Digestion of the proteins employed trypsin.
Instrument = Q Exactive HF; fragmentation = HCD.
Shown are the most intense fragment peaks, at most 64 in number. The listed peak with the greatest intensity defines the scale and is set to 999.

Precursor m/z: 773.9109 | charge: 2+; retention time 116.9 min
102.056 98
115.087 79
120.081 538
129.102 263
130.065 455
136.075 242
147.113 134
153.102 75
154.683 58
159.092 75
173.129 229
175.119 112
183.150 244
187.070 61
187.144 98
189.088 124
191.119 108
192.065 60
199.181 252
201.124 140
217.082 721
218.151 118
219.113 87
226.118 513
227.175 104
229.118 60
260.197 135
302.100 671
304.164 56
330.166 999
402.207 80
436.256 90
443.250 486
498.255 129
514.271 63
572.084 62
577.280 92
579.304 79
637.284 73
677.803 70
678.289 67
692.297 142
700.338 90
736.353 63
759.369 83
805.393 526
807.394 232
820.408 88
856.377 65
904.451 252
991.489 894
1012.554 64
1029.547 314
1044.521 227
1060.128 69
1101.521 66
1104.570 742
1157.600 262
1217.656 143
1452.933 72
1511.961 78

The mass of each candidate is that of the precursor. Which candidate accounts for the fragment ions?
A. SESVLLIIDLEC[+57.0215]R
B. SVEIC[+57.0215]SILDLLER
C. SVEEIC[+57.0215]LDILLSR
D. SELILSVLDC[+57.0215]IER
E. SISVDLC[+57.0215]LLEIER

Chosen: D (SELILSVLDC[+57.0215]IER).

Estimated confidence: secure
Peaks accounted for:
ion	m/z
y1	175.119
y2	304.164
y4	577.280
y5	692.297
y6	805.393
y7	904.451
y8	991.489
y9	1104.570
y10	1217.656
b2	217.082
b3	330.166
b4	443.250
a2	189.088
internal LS-CO	173.129
internal LI-CO	199.181
internal LS	201.124
internal LI	227.175
internal LD	229.118
imm E	102.056
Probably co-isolated: STGLDKLEEALLLQAVDM[+15.9949]DLK (3+), giving y1 147.113, y2 260.197, y5 637.284, y6 736.353, y7 807.394, b10 1044.521, b11 1157.600